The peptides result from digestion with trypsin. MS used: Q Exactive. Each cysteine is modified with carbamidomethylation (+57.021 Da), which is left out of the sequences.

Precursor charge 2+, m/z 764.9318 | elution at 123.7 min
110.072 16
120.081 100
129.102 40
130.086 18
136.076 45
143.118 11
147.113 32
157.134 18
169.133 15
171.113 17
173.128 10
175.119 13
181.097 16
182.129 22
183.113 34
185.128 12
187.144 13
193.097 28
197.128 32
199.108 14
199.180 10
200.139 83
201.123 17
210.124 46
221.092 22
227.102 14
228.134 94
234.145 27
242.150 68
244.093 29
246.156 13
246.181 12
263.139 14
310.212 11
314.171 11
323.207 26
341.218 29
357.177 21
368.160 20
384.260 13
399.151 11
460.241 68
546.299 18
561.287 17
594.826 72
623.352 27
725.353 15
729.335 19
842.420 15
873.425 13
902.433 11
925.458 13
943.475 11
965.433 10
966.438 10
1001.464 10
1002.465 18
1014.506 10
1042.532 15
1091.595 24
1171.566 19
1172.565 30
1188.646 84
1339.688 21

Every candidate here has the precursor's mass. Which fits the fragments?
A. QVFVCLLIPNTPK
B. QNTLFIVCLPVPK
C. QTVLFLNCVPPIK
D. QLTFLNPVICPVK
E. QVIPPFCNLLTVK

The answer is E. Count of matched b and y ions: 2 for A, 1 for B, 1 for C, 3 for D and 9 for E.

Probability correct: 0.99
Ions assigned:
147.113: y1
246.181: y2
1091.595: y9
546.299: y9 2+
1188.646: y10
594.826: y10 2+
228.134: b2
341.218: b3
842.420: b7
129.102: y1-H2O
130.086: y1-NH3
210.124: b2-H2O
323.207: b3-H2O
200.139: a2
310.212: int(VIP)
729.335: int(PPFCNL)
120.081: imm(F)